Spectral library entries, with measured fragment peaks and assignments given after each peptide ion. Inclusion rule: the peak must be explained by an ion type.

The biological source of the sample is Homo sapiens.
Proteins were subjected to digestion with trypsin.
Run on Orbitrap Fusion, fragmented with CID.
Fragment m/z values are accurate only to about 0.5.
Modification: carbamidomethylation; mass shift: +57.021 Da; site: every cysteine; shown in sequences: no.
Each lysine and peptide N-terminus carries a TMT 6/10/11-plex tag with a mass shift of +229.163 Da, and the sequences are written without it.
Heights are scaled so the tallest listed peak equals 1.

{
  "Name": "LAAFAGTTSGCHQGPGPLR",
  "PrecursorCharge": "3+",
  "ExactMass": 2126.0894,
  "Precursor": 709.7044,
  "peak_list": [[539.4, 0.413, "y5"], [583.4, 0.280, "y11^2"], [596.4, 0.849, "y6"], [632.5, 0.403, "b4"], [633.8, 0.351, "y12^2 or b11^2"], [724.4, 0.433, "y7"], [766.7, 1.000, "b13^2"], [795.1, 0.488, "b14^2"], [861.7, 0.578, "y8 or b7"], [977.1, 0.441, "b18^2"], [1078.6, 0.294, "y10"], [1266.7, 0.221, "y12 or b11"]]
}
Posterior probability: 99%

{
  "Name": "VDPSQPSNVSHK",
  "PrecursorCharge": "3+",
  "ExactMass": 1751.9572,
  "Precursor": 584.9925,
  "peak_list": [[300.8, 0.252, "y3^2 or y6^3"], [376.4, 0.348, "y1"], [444.4, 0.648, "b2"], [499.5, 0.842, "y7^2"], [513.4, 0.363, "y2"], [579.2, 0.550, "precursor-18^3"], [600.4, 0.664, "y3"], [601.4, 0.303, "y3 iso1"], [621.0, 0.182, "b10^2"], [655.5, 0.882, "y10^2"], [756.4, 1.000, "b5"], [757.4, 0.280, "b5 iso1"]]
}
Posterior probability: 99%

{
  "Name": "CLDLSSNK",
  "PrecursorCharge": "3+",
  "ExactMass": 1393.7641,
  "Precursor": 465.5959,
  "peak_list": [[289.3, 0.135, "y3^2"], [332.7, 0.062, "y4^2"], [376.3, 0.152, "y1"], [377.2, 0.027, "y1 iso1"], [409.8, 0.165, "b5^2"], [444.3, 0.203, "b6-18^2"], [453.7, 1.000, "b6^2"], [459.7, 0.127, "precursor-18^3"], [473.3, 0.031, "y2-17"], [490.3, 0.173, "y2"], [491.2, 0.033, "y2 iso1"], [510.4, 0.033, "b7^2"], [577.4, 0.086, "y3"], [618.4, 0.040, "b3"], [731.4, 0.121, "b4"], [732.4, 0.029, "b4 iso1"], [818.5, 0.064, "b5"]]
}
Posterior probability: 99%